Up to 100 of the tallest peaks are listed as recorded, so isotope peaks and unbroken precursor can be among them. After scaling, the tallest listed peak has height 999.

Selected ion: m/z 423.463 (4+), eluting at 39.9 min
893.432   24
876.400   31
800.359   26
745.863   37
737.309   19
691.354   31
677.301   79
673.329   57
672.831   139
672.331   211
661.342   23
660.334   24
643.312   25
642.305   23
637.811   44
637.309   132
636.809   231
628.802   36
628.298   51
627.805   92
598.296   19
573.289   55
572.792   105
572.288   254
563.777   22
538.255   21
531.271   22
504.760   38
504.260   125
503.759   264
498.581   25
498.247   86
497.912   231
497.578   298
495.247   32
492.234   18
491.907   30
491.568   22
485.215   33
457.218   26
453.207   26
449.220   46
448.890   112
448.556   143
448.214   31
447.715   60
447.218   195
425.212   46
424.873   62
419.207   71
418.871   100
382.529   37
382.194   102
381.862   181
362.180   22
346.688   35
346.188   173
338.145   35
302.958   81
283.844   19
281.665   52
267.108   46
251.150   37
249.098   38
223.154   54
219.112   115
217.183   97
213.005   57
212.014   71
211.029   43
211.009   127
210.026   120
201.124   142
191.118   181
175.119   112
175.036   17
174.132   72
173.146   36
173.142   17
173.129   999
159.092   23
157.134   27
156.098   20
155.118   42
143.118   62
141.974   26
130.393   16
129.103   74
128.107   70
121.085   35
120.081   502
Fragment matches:
imm. F 120.081
imm. F iso1 121.085
a2 173.129
a2 iso1 174.132
y1 175.119
internal FA-CO 191.118
b2 201.124
internal FA 219.112
internal HI-CO 223.154
internal EH-H2O 249.098
internal HI 251.150
internal EH 267.108
y4++ 281.665
internal AEH 338.145
y5++ 346.188
y5++ iso1 346.688
y9+++ 381.862
y9+++ iso1 382.194
y9+++ iso2 382.529
y7++ 447.218
y7++ iso1 447.715
y7++ iso2 448.214
y11+++ 448.556
y11+++ iso1 448.890
y11+++ iso2 449.220
internal HISD 453.207
internal FAEH 485.215
y8-NH3++ 495.247
y12+++ 497.578
y12+++ iso1 497.912
y12+++ iso2 498.247
y12+++ iso3 498.581
y8++ 503.759
y8++ iso1 504.260
y8++ iso2 504.760
y9-NH3++ 563.777
y9++ 572.288
y9++ iso1 572.792
y9++ iso2 573.289
y10-H2O++ 627.805
y10-NH3++ 628.298
y10-NH3++ iso1 628.802
y10++ 636.809
y10++ iso1 637.309
y10++ iso2 637.811
y11++ 672.331
y11++ iso1 672.831
y11++ iso2 673.329
y12++ 745.863
y7-NH3 876.400
y7 893.432
Top candidate: TVFAEHISDECKRR
Match probability: 0.99
Elemental formula: C71H115N23O23S; Theoretical neutral mass: 1689.8257 Da; Matched intensity: 78%; Bond coverage: 9 of 13; Taxon: Homo sapiens; Residues the ladder does not order: T1-V2, S8-D9, C11-R13

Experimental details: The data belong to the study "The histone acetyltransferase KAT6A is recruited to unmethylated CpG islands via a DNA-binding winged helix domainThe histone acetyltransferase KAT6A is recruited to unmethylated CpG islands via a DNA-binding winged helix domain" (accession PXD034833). Sample species: Homo sapiens. Recorded for this sample: strain: HEK293; material: cells; extract: FLAG immunoprecipitation. Proteolysis: trypsin. The fragmentation method was HCD, and the measurements were made on Q Exactive HF.